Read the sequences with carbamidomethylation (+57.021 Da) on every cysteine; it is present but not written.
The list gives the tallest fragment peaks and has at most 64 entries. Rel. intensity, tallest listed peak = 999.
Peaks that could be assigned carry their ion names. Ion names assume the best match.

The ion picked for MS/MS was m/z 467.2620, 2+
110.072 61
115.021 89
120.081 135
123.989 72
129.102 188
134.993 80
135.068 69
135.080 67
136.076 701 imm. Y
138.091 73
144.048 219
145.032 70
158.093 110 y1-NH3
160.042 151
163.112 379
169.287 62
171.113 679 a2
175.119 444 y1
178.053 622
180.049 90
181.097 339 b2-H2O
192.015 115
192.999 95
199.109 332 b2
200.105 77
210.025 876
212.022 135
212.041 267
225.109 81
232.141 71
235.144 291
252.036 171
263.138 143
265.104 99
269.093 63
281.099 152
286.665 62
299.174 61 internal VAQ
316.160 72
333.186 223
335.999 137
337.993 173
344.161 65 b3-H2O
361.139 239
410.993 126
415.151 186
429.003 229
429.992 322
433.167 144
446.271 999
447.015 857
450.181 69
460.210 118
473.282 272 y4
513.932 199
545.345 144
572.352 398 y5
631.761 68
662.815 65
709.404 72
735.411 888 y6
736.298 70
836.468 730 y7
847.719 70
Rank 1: PTYVAQVR - 99%
Chemical formula: C42H68N12O12 | Monoisotopic mass: 932.5080 Da | Explained intensity: 34% | Backbone bonds with an ion: 5 of 7 | Precursor neutral mass: 932.509 Da | Stretches of unproven order: A5-V7

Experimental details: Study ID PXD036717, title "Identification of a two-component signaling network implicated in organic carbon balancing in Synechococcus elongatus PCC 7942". This one is from Synechococcus elongatus PCC 7942 = FACHB-805. Sample details: strain: PCC 7942; material: cells; genotype: sucrose export strain (CscB-SPS); extract: streptavidin-enriched biotinylated proteins; comparison: ManS-APEX2 bait versus parent strain without fusion. Enzyme: trypsin. The experiment used Q Exactive as its mass spectrometer. The peak lists were processed by MaxQuant, which moves fragments of known charge to their 1+ m/z.